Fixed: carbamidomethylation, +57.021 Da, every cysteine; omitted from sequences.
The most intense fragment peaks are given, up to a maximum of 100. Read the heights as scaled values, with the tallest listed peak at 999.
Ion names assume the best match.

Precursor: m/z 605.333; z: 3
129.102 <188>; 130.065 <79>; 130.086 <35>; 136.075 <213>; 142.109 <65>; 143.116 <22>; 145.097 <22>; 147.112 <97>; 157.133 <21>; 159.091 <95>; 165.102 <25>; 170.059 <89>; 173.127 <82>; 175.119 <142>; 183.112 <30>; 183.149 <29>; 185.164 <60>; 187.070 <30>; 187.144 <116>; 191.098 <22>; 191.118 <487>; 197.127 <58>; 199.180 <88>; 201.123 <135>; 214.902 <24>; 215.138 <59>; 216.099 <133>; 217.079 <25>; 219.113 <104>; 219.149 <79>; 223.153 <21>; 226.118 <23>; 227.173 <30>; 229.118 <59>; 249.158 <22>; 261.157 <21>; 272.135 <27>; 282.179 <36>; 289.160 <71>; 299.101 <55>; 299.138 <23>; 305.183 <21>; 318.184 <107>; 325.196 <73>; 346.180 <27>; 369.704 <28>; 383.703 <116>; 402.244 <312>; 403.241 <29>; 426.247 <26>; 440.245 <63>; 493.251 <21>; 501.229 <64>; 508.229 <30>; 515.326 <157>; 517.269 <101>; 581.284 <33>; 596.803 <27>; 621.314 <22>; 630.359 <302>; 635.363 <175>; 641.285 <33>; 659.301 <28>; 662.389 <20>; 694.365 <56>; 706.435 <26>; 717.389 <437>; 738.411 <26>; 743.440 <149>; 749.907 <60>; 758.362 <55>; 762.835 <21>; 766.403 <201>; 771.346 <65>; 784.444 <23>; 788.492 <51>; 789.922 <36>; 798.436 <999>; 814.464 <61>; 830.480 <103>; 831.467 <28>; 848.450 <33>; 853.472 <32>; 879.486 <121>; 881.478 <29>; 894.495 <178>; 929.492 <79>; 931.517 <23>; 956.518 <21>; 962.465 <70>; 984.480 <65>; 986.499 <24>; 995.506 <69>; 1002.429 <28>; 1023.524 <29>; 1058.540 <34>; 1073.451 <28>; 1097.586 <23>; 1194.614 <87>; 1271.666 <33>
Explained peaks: 175.119 y1, 289.160 y2, 402.244 y3, 517.269 y4, 717.389 y6, 830.480 y7, 1271.666 y11, 749.907 y13(2+), 798.436 y14(2+), 219.113 b2, 853.472 b8, 1097.586 b10, 272.135 y2-NH3, 1058.540 y9-NH3, 789.922 y14-NH3(2+), 191.118 a2, 325.196 internal-PAR, 635.363 internal-PARPVN
Peptide candidates:
1. AFPARPVNMLLSDINR (good)
Formula: C80H132N24O22S
Bonds covered: 10 of 15
Source protein: Tyrosinase copper-binding domain-containing protein (100116823, A0A7M6UVN2)
Neutral mass: 1812.977 Da
Further peaks fit a co-eluting peptide: ADKADGTVEDALDILNR, charge 3, m/z 605.97; its peaks: 187.070 b2, 501.229 b5, 515.326 y4, 630.359 y5, 659.301 b7, 743.440 y6, 758.362 b8, 1002.429 b10

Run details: The sample was taken from Nasonia vitripennis. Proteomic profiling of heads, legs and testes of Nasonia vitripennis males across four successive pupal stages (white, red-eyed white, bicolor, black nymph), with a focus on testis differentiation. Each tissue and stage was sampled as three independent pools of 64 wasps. The protein sample was treated with trypsin for digestion. The measurements were made on Q Exactive HF.